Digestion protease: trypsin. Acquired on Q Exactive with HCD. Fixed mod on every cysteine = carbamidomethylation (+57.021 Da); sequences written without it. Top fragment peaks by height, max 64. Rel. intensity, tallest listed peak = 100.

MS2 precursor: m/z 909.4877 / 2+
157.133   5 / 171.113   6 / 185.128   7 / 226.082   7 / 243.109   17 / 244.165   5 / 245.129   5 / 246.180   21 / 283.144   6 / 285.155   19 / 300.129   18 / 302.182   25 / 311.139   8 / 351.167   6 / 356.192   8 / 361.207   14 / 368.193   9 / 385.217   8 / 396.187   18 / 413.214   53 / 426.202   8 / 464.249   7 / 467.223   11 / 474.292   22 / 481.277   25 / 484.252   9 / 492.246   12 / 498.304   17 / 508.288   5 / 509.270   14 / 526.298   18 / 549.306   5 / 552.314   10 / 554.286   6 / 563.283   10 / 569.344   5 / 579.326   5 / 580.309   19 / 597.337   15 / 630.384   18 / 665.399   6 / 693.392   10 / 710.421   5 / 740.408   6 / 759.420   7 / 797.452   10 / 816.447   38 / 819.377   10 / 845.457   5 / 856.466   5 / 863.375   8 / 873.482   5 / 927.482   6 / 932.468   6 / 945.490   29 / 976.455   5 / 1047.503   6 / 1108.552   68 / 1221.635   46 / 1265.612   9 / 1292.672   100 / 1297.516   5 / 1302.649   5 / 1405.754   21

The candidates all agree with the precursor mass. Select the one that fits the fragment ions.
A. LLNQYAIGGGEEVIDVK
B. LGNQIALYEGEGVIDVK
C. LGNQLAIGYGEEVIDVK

Option B.

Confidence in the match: firm, 99%
Annotated peaks: 157.133 is int(IA-CO), 171.113 is b2, 185.128 is int(IA), 243.109 is int(NQ), 246.180 is y2, 285.155 is b3, 300.129 is int(GNQ), 356.192 is int(NQI), 361.207 is y3, 385.217 is a4, 396.187 is b4-NH3, 413.214 is b4, 474.292 is y4, 498.304 is a5, 508.288 is b5-H2O, 509.270 is b5-NH3, 526.298 is b5, 569.344 is a6, 579.326 is b6-H2O, 580.309 is b6-NH3, 597.337 is b6, 630.384 is y6, 693.392 is b7-NH3, 710.421 is b7, 759.420 is y7, 816.447 is y8, 873.482 is b8, 927.482 is y9-H2O, 945.490 is y9, 1108.552 is y10, 1221.635 is y11, 1292.672 is y12, 1405.754 is y13